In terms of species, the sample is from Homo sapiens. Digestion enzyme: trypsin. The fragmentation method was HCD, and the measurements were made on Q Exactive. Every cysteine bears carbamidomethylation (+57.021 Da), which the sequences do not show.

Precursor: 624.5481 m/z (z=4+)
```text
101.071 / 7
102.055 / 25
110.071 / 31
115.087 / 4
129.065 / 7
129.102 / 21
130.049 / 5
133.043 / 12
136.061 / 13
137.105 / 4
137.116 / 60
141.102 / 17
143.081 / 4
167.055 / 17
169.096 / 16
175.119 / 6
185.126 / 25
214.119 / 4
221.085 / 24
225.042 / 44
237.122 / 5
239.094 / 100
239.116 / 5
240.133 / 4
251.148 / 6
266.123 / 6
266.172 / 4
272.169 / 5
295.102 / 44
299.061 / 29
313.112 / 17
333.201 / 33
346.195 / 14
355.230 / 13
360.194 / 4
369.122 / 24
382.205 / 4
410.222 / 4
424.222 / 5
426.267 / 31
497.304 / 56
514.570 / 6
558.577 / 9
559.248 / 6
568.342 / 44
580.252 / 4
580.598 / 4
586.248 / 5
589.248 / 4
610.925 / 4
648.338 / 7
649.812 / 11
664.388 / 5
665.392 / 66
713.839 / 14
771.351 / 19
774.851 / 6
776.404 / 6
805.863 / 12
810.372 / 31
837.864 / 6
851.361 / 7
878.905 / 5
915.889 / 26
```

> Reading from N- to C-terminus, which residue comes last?
That is arginine (R).

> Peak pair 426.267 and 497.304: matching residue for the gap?
The difference is 71.037, which corresponds to alanine (A), residue mass 71.037.

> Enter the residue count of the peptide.
23 residues in total.

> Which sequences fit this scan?
SR[+10.0083]K[+8.0142]EEAGAGEQHQDCEPAAAAVR[+10.0083], 99%

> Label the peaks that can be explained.
665.392: y7
497.304: y5
568.342: y6
333.201: y7^2
426.267: y4
110.071: Imm-H
915.889: b16^2
185.126: y1
102.055: Imm-E
771.351: b14^2
713.839: b13^2
355.230: y3
133.043: Imm-C(cam)
649.812: b12^2
851.361: b15^2
648.338: b5
101.071: Imm-Q
514.570: b14^3
251.148: b4-H2O^2
776.404: b7
424.222: b8^2
237.122: b2-NH3
240.133: int PAA
610.925: b16^3
360.194: b6^2
214.119: int AAA
382.205: int PAAAA

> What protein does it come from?
Ubinuclein-1 (UBN1, Q9NPG3), residues 24 to 46.